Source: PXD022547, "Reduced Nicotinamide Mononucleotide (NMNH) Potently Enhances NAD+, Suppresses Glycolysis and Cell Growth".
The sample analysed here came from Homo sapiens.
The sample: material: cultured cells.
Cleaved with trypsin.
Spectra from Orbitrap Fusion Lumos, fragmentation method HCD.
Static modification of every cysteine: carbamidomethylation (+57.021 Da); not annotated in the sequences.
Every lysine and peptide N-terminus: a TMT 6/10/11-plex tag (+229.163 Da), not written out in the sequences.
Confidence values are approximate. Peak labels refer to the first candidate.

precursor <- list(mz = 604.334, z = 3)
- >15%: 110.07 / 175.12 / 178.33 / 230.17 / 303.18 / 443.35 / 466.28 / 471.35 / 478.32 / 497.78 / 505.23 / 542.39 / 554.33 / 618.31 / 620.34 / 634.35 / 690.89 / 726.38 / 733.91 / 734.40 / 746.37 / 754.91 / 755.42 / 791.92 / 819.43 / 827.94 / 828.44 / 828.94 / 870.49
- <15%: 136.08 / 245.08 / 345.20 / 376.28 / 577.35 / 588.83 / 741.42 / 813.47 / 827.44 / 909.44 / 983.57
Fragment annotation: 136.08 immonium Y, 175.12 y1, 230.17 tag ion, 303.18 y2, 345.20 b1, 505.23 b2, 588.83 y7-NH3²⁺, 618.31 b3, 733.91 y9²⁺, 734.40 y9²⁺ isotope, 746.37 b4, 754.91 b8²⁺, 909.44 b5
Sequence: DCIQYIKEQR
How sure: 99%
Modified residues: only the fixed ones; Elemental formula: C73[13C]8H133N19[15N]2O23S; Calculated monoisotopic mass: 1809.9813 Da; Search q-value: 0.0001; Source protein: Structural maintenance of chromosomes protein 1A (SMC1A, Q14683); Protein's organism: Homo sapiens